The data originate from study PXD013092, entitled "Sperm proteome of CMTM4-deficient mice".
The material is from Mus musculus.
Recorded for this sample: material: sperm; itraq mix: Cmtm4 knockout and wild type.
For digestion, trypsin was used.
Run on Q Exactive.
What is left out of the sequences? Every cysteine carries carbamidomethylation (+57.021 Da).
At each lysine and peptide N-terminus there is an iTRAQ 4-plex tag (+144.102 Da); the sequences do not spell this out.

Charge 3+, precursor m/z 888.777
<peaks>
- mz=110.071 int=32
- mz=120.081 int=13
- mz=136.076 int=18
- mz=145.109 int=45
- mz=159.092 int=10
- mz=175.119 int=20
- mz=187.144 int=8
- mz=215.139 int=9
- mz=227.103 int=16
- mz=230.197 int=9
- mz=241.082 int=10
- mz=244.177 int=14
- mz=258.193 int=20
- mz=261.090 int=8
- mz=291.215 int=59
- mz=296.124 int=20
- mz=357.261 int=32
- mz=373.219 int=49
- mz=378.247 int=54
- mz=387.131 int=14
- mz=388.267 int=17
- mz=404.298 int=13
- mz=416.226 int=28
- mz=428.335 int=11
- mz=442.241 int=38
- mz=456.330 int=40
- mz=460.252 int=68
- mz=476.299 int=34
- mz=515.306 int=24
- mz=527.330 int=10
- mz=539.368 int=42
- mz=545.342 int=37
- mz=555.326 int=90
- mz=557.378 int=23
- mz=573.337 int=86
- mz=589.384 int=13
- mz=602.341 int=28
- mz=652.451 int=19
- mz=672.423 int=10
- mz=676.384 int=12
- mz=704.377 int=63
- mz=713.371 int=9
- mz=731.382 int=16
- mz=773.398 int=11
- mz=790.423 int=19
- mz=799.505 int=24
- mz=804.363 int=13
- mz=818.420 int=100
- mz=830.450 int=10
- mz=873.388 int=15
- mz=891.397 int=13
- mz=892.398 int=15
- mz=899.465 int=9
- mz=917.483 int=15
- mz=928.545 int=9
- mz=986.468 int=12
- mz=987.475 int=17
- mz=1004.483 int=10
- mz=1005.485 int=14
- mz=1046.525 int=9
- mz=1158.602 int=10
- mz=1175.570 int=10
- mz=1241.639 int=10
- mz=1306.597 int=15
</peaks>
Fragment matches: 291.215 -> y1 +K | 378.247 -> y2 +S | 515.306 -> y3 +H | 602.341 -> y4 +S | 731.382 -> y5 +E | 830.450 -> y6 +V | 917.483 -> y7 +S | 1046.525 -> y8 +E | 1175.570 -> y9 +E | 1306.597 -> y10 +M | 244.177 -> b1 +V | 357.261 -> b2 +L | 456.330 -> b3 +V | 557.378 -> b4 +T | 799.505 -> b6 +IE | 928.545 -> b7 +E | 1158.602 -> b9 +DD | 713.371 -> y5-H2O | 899.465 -> y7-H2O | 539.368 -> b4-H2O | 652.451 -> b5-H2O | 1241.639 -> b10-H2O | 428.335 -> a3 | 110.071 -> immonium H | 145.109 -> whole tag
Likeliest peptide: VLVTIEEDDTVMEESVESHSK
Assignment confidence: very high
Modified residues: only the fixed ones | Elemental formula: C107[13C]6H186N26[15N]2O43S | Matched intensity: 37% | Bond coverage: 17 of 20 | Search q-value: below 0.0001 | From protein: N-acetylneuraminate-9-phosphate synthase (Nans, Q99J77) | Protein positions: 335-355 | Protein's organism: Mus musculus | Precursor neutral mass: 2663.309 Da | Order taken from the database: I5-E6, T10-V11